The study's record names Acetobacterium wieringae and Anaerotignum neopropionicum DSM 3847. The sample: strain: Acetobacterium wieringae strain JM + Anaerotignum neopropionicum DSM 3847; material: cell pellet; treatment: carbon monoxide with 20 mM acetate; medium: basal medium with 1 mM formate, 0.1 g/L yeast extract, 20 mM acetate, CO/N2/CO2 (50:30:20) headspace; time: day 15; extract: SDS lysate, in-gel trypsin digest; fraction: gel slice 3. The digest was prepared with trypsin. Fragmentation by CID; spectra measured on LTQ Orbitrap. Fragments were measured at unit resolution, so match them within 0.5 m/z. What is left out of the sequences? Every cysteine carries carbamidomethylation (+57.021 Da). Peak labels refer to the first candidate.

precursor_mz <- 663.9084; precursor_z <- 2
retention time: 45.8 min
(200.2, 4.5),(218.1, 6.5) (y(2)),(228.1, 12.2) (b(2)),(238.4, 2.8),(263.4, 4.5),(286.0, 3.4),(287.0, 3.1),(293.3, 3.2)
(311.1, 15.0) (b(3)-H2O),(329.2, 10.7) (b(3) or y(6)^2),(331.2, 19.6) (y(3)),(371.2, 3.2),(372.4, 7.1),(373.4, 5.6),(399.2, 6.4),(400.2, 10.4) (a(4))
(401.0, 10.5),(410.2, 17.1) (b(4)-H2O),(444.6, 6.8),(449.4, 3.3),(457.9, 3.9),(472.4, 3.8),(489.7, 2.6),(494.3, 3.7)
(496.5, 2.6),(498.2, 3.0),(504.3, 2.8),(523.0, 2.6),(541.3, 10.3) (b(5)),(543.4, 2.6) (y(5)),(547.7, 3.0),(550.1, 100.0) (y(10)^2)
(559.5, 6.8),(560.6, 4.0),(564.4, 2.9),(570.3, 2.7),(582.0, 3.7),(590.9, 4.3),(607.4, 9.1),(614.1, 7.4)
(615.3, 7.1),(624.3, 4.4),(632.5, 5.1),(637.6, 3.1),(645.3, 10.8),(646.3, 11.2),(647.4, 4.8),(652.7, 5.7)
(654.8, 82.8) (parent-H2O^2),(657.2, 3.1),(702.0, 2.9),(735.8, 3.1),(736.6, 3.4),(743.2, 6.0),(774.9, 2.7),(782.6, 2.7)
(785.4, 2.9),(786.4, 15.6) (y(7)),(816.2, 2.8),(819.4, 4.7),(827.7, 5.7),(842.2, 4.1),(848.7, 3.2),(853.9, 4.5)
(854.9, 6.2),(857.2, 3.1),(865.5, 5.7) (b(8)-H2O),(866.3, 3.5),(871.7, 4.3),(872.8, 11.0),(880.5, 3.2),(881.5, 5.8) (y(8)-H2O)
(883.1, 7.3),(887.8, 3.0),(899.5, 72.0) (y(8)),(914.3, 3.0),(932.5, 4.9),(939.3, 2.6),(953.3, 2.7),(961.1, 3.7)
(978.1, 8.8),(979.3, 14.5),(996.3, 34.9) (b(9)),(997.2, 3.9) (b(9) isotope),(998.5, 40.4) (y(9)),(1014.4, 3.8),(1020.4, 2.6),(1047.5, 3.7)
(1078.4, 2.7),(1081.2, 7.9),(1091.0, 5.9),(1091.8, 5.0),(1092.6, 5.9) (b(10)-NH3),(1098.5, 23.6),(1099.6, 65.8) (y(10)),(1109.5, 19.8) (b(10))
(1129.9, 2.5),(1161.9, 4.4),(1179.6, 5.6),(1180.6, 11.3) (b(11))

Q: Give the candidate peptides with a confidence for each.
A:
1. NLTVLENVLIAK: 0.99

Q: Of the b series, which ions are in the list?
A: b2, b5, b9, b10 and b11.

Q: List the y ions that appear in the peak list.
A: y2, y3, y5, y7, y8, y9 and y10.

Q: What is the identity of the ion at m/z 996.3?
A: m/z 996.3 is identified as b(9), representing the first 9 residues (NLTVLENVL), charge 1+.

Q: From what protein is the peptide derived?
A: Lipopolysaccharide export system ATP-binding protein LptB (lptB_1, A0A136WHL6, Anaerotignum neopropionicum), residues 118 to 129.